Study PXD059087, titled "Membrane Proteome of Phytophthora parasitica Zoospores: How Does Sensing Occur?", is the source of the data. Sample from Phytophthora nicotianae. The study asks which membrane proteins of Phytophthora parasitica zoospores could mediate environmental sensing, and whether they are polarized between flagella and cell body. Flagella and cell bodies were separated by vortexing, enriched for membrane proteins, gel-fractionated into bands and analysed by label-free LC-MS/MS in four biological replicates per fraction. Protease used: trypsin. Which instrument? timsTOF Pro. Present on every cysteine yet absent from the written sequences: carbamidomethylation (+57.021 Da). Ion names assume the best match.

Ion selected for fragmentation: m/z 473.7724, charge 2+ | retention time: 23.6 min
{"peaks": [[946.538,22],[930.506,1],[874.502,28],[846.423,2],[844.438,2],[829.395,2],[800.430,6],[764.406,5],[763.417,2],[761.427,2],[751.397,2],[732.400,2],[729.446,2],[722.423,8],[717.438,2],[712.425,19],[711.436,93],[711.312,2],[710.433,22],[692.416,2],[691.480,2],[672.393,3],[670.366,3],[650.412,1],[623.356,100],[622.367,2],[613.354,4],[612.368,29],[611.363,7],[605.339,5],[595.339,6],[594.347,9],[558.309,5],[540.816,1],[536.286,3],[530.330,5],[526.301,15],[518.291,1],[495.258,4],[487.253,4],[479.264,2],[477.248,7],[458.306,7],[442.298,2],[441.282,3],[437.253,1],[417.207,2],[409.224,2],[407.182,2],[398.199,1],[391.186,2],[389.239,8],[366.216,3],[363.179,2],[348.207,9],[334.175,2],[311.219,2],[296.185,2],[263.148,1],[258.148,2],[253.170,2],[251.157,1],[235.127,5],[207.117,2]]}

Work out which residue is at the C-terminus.
Residue: lysine (K).

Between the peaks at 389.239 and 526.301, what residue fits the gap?
The difference is 137.062, which corresponds to histidine (H), residue mass 137.059.

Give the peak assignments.
  258.148 y2-H2O+
  348.207 PHL internal
  389.239 y3+
  477.248 PHLE internal
  526.301 y4+
  558.309 b5+
  605.339 y5-H2O+
  623.356 y5+
  722.423 y6+
  800.430 b7+
  946.538 p+

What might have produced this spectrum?
[-17.0265]-QLVPHLEK (almost certain, 98%)

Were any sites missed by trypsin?
Missed cleavages: none.

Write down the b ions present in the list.
b5 and b7.

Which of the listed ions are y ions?
y3, y4, y5 and y6.

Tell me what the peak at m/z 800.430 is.
Ion: b7+. m/z: 800.430. Corresponds to the first 7 residues (QLVPHLE), charge 1+.